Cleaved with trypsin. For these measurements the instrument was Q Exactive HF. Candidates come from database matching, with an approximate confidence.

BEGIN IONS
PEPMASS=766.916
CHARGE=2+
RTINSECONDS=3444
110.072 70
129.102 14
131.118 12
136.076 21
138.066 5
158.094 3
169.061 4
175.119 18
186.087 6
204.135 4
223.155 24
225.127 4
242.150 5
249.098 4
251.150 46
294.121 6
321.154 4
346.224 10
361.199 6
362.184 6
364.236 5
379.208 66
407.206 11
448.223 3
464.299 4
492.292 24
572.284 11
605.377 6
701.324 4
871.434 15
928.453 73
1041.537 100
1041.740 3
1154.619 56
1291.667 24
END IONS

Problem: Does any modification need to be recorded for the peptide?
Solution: Modifications to report: none.

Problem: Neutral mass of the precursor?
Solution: 1531.817 Da. Working: subtract the proton mass 1.00728 from the m/z, then multiply by 2.

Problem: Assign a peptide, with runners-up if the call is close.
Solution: LQHLLGGIEAYYR (prob. 0.99)

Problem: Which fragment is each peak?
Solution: immonium H = 110.07; immonium Y = 136.08; y1-NH3 = 158.09; y1 = 175.12; int HL-CO = 223.16; b2 = 242.15; int HL = 251.15; y2-NH3 = 321.15; b3-H2O = 361.20; b3-NH3 = 362.18; int HLL = 364.24; b3 = 379.21; a4 = 464.30; b4 = 492.29; y4 = 572.28; b5 = 605.38; y5 = 701.32; y7 = 871.43; y8 = 928.45; y9 = 1041.54; y10 = 1154.62; y11 = 1291.67

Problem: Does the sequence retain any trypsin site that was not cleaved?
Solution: It has none.